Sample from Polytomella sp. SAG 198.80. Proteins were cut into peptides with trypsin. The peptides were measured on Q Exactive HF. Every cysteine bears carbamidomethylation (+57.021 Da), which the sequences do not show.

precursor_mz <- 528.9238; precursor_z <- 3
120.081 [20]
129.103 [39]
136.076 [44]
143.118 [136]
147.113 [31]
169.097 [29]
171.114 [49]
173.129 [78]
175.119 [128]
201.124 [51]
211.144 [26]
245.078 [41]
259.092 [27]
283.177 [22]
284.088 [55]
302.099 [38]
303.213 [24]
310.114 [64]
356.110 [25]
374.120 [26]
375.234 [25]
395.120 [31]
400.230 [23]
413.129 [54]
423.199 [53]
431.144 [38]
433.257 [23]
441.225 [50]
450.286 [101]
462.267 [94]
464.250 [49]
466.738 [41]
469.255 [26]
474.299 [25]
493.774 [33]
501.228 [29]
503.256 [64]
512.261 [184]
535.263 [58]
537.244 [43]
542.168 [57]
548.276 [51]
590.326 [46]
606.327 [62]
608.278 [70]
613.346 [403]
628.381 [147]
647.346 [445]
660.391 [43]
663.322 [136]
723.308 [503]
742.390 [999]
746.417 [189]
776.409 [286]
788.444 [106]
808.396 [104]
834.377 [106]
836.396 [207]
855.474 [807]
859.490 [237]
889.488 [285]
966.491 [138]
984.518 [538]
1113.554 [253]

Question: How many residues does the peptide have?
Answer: Peptide length = 13 residues.

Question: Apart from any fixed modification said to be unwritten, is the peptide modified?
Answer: No, none to report.

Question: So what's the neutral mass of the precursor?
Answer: 1583.750 Da, the result of (m/z minus 1.00728) times 3.

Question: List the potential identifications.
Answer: AVEGDEEIEYFKR [99%]

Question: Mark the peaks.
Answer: 175.119 is y1, 303.213 is y2, 450.286 is y3, 613.346 is y4, 742.390 is y5, 855.474 is y6, 984.518 is y7, 1113.554 is y8, 171.114 is b2, 433.257 is y3-NH3, 548.276 is y8-H2O^2+, 143.118 is a2, 245.078 is internal DE, 259.092 is internal EE, 284.088 is internal EGD-H2O, 302.099 is internal EGD, 356.110 is internal DEE-H2O, 374.120 is internal DEE, 431.144 is internal EGDE, 120.081 is immonium F, 136.076 is immonium Y

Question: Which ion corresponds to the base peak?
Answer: m/z 742.390 = y5; the last 5 residues (EYFKR), charge 1+.